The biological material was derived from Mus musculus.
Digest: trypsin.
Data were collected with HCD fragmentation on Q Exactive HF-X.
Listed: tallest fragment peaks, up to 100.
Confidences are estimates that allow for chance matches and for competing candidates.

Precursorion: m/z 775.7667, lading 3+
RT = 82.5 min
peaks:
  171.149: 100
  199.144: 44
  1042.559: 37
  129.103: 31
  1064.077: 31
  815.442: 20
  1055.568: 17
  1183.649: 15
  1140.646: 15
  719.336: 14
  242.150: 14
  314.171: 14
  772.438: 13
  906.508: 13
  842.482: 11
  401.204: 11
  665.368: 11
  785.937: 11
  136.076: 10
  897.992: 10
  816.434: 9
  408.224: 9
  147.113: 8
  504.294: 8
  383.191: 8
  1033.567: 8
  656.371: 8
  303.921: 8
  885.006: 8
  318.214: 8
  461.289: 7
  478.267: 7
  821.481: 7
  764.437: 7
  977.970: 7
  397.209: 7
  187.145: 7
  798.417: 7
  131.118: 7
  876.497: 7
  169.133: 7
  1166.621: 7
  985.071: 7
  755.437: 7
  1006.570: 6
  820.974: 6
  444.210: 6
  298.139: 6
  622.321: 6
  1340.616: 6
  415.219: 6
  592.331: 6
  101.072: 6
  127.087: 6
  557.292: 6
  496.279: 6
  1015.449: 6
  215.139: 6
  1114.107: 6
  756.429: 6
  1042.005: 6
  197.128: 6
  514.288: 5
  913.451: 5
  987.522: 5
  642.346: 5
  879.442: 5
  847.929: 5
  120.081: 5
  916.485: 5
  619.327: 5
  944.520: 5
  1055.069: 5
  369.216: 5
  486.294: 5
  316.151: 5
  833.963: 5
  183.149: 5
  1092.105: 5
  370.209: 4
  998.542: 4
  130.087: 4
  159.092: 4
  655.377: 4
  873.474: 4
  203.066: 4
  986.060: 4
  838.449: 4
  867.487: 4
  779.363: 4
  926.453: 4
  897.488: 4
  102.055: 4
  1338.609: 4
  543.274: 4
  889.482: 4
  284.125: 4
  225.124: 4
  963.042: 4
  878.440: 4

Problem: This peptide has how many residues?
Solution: Peptide length = 21 residues.

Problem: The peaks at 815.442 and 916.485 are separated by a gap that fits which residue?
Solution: It works out to 101.043, which fits threonine (T) (residue mass 101.048).

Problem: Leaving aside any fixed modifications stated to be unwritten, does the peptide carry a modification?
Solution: Yes, it is modified: carbamylation on K20.

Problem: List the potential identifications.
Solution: VVDSLQLTGTKPVATPVDWK(+43.01)K - good

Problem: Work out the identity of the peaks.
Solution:
m/z 101.072: immonium Q
m/z 129.103: y1-H2O
m/z 130.087: y1-NH3
m/z 147.113: y1
m/z 159.092: immonium W
m/z 169.133: internal-PV-CO
m/z 171.149: a2
m/z 187.145: internal-LT-CO
m/z 197.128: internal-PV
m/z 199.144: b2
m/z 203.066: internal-DS
m/z 215.139: internal-LT
m/z 242.150: internal-LQ
m/z 298.139: internal-DSL-H2O
m/z 314.171: b3
m/z 316.151: internal-DSL
m/z 318.214: y2
m/z 369.216: internal-PVAT
m/z 383.191: b4-H2O
m/z 401.204: b4
m/z 408.224: y6²⁺
m/z 415.219: internal-VDSL
m/z 444.210: internal-DSLQ
m/z 486.294: a5
m/z 496.279: b5-H2O
m/z 504.294: y3
m/z 514.288: b5
m/z 592.331: y10²⁺
m/z 619.327: y4
m/z 642.346: b6
m/z 656.371: y11²⁺
m/z 755.437: b7
m/z 785.937: y14²⁺
m/z 798.417: y6-NH3
m/z 815.442: y6
m/z 833.963: y15-NH3²⁺
m/z 842.482: y15²⁺
m/z 897.992: y16-NH3²⁺
m/z 906.508: y16²⁺
m/z 916.485: y7
m/z 963.042: y17²⁺
m/z 987.522: y8
m/z 1006.570: y18²⁺
m/z 1055.069: y19-H2O²⁺
m/z 1055.568: y19-NH3²⁺
m/z 1064.077: y19²⁺
m/z 1166.621: y10-NH3
m/z 1183.649: y10

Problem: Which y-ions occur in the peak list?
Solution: y1, y2, y3, y4, y6, y7, y8, y10, y11, y14, y15, y16, y17, y18 and y19.

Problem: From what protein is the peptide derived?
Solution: Peroxiredoxin-6 (Prdx6, O08709), residues 163 to 183.

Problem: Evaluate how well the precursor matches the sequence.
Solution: m/z calculated: 775.7653. Resulting error: +1.8 ppm.